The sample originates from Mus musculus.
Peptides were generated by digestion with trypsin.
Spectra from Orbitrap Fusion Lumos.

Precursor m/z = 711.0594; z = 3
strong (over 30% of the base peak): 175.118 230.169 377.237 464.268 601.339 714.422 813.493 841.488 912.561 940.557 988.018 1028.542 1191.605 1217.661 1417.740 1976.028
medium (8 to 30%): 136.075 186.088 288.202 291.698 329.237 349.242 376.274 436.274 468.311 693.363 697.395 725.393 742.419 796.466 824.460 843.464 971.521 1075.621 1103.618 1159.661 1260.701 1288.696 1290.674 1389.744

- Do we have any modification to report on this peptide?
  Reportable modification: yes; a TMT 6/10/11-plex tag on the N-terminus and carbamidomethylation on C4.

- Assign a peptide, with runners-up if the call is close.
  (tmt)-VRPC(cam)VVYGGAEIGQQIR
Estimated confidence: 0.99

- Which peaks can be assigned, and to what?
  175.118	y1
288.202	y2
601.339	y5
714.422	y6
843.464	y7
971.521	y9
1028.542	y10
1191.605	y11
1290.674	y12
1389.744	y13
329.237	b1
291.698	b3++
742.419	b4
841.488	b5
940.557	b6
1103.618	b7
1217.661	b9
1288.696	b10
1417.740	b11
697.395	y6-NH3
468.311	b2-NH3
725.393	b4-NH3
824.460	b5-NH3
813.493	a5
912.561	a6
1075.621	a7
1260.701	a10
186.088	internal-GQ
136.075	immonium Y
230.169	intact tag

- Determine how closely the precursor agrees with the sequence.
  Taking 711.0596 as the calculated m/z, the error equals -0.3 ppm.